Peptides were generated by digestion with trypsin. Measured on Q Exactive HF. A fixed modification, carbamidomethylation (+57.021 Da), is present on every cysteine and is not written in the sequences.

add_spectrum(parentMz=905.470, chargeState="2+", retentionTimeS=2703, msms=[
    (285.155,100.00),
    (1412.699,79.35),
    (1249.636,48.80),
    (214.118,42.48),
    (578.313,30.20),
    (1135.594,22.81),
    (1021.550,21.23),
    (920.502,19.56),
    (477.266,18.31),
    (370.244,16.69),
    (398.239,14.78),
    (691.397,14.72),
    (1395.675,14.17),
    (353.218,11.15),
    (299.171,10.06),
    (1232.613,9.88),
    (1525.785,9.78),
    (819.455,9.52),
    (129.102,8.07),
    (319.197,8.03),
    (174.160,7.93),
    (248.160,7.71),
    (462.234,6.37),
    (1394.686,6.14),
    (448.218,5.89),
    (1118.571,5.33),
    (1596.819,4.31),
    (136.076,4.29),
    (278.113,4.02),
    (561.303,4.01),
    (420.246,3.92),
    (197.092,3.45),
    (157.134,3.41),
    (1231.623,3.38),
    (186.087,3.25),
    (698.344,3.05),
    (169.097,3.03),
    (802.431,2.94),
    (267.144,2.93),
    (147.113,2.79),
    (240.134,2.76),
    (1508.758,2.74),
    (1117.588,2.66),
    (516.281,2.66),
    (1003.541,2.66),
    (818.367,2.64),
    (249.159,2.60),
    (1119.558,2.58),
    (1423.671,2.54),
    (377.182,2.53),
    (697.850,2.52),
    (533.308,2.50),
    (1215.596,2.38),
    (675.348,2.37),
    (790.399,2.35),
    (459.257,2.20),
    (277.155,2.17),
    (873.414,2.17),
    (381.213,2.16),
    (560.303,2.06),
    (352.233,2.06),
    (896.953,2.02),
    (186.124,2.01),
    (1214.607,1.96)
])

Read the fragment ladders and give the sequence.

For precursor m/z 905.470 and charge 2+: neutral mass 1808.925 Da.

For the y series, read from the C-terminus and start from water plus a proton (19.018):
y1 147.113: +128.095 = K
y2 248.160: +101.047 = T
y3 319.197: +71.037 = A
y4 420.246: +101.049 = T
y5 477.266: +57.020 = G
y6 578.313: +101.047 = T
y7 691.397: +113.084 = L/I
y8 819.455: +128.058 = Q
y9 920.502: +101.047 = T
y10 1021.550: +101.048 = T
y11 1135.594: +114.044 = N
y12 1249.636: +114.042 = N
y13 1412.699: +163.063 = Y
y14 1525.785: +113.086 = L/I
y15 1596.819: +71.034 = A
The whole peptide (MH+) lies 213.11 above the last y ion, matching a gap that could be G + R, or N + V

From the N-terminus, the b series, with one proton (1.007) as its origin:
b2 214.118: +213.111 = a gap that could be G + R, or N + V
b3 285.155: +71.037 = A
b4 398.239: +113.084 = L/I
b5 561.303: +163.064 = Y
b6 675.348: +114.045 = N

Together the steps give [213.111]ALYNNTTQLTGTATK, with each open stretch written as its mass. L is written for L/I.

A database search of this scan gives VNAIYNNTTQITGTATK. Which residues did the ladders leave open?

- VN: calculated 213.111, observed 213.111
Total: 1808.927 Da calculated, 1808.925 Da from the precursor.

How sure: high, 99%
Peak annotations: {"y1-H2O+": 129.102, "imm. Y": 136.076, "y1+": 147.113, "int NA": 186.087, "a2+": 186.124, "b2-NH3+": 197.092, "b2+": 214.118, "y2+": 248.160, "int IY-CO": 249.159, "b3-H2O+": 267.144, "int IY": 277.155, "int YN": 278.113, "b3+": 285.155, "int NAI": 299.171, "y3+": 319.197, "a4+": 370.244, "b4-NH3+": 381.213, "b4+": 398.239, "y4+": 420.246, "y5-H2O+": 459.257, "int NAIY": 462.234, "y5+": 477.266, "a5+": 533.308, "y6-H2O+": 560.303, "b5+": 561.303, "y6+": 578.313, "b6+": 675.348, "y7+": 691.397, "y13-H2O++": 697.850, "y13-NH3++": 698.344, "y15-NH3++": 790.399, "y8-NH3+": 802.431, "y8+": 819.455, "b8-NH3+": 873.414, "p-NH3++": 896.953, "y9+": 920.502, "y10-H2O+": 1003.541, "y10+": 1021.550, "y11-H2O+": 1117.588, "y11-NH3+": 1118.571, "y11+": 1135.594, "b11-H2O+": 1214.607, "b11-NH3+": 1215.596, "y12-H2O+": 1231.623, "y12+": 1249.636, "y13-H2O+": 1394.686, "y13-NH3+": 1395.675, "y13+": 1412.699, "y14-NH3+": 1508.758, "y14+": 1525.785, "y15+": 1596.819}